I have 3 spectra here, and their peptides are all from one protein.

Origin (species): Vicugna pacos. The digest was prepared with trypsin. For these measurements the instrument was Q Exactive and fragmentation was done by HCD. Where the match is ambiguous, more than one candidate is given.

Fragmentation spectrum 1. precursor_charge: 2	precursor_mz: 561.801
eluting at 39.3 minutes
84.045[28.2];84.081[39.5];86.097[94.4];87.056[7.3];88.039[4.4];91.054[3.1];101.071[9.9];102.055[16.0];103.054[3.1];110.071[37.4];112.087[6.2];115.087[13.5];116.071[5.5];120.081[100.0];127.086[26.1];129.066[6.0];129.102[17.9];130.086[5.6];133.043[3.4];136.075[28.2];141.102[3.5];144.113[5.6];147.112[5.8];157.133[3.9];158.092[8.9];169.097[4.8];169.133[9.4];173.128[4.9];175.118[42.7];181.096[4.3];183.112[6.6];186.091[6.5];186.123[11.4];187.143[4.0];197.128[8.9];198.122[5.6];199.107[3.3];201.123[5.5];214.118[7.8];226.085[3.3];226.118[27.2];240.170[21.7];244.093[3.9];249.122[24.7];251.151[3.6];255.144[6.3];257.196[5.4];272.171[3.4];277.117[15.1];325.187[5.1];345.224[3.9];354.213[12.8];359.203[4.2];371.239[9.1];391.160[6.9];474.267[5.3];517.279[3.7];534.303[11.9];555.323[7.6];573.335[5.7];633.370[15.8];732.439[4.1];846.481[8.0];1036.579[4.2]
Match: FQ[+0.9840]NVVYPVR 99%
What each peak is:
87.056: N immonium
112.087: R-NH3 immonium
120.081: F immonium
136.075: Y immonium
158.092: y1-NH3
175.118: y1
249.122: a2
277.117: b2
354.213: y3-NH3
371.239: y3
391.160: b3
517.279: y4-NH3
534.303: y4
633.370: y5
732.439: y6
846.481: y7

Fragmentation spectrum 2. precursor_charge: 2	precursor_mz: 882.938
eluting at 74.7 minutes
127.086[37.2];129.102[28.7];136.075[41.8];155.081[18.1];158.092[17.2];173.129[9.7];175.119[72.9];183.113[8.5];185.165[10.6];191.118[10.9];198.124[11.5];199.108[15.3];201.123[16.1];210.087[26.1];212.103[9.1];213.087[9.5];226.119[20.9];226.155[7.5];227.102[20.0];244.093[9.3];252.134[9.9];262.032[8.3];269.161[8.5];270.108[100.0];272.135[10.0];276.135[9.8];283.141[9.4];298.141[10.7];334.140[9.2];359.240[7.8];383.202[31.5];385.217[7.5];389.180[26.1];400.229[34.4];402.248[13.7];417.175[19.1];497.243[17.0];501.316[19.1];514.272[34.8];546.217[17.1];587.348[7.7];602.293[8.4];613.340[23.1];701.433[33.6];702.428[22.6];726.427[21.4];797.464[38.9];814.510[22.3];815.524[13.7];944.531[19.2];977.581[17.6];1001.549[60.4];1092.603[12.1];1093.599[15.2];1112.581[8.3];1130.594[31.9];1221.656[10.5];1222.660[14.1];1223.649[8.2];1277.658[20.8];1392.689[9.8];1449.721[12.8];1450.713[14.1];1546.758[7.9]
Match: FAPGDFQ[+0.9840]GFALVNPQR 99%
What each peak is:
158.092: y1-NH3
175.119: y1
191.118: a2
226.119: APG internal
270.108: PGD internal
276.135: GFA internal
334.140: FQ[+0.9840]G internal
383.202: y3-NH3
400.229: y3
417.175: PGDF internal
497.243: y4-NH3
514.272: y4
546.217: PGDFQ[+0.9840] internal
613.340: y5
726.427: y6
797.464: y7
944.531: y8
1001.549: y9
1130.594: y10
1277.658: y11
1392.689: y12
1449.721: y13
1450.713: y13 13C
1546.758: y14

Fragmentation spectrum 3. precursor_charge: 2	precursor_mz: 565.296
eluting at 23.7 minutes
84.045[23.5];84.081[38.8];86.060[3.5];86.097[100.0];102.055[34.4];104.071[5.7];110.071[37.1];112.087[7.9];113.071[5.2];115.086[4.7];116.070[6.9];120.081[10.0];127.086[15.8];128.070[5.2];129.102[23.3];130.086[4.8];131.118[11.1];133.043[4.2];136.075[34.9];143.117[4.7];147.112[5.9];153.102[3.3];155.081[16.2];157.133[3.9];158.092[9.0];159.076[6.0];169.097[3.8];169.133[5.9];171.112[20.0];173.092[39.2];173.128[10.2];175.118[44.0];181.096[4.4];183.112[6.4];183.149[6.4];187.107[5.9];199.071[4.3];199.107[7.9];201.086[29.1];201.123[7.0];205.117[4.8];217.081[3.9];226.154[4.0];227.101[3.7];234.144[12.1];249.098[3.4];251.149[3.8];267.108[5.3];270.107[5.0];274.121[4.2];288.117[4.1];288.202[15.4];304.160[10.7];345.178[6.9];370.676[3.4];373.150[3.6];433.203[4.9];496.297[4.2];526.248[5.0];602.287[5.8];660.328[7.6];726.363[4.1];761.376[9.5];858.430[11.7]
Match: IGTPTNLEQ[+0.9840]R 99%
What each peak is:
84.045: E-H2O immonium
86.097: L/I immonium
102.055: E immonium
112.087: R-NH3 immonium
143.117: a2
153.102: b2-H2O
158.092: y1-NH3
171.112: b2
175.118: y1
304.160: y2
433.203: y3
660.328: y5
761.376: y6
858.430: y7

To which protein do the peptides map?
Basement membrane-specific heparan sulfate proteoglycan core protein isoform X1 (HSPG2, A0ABM5EDP3).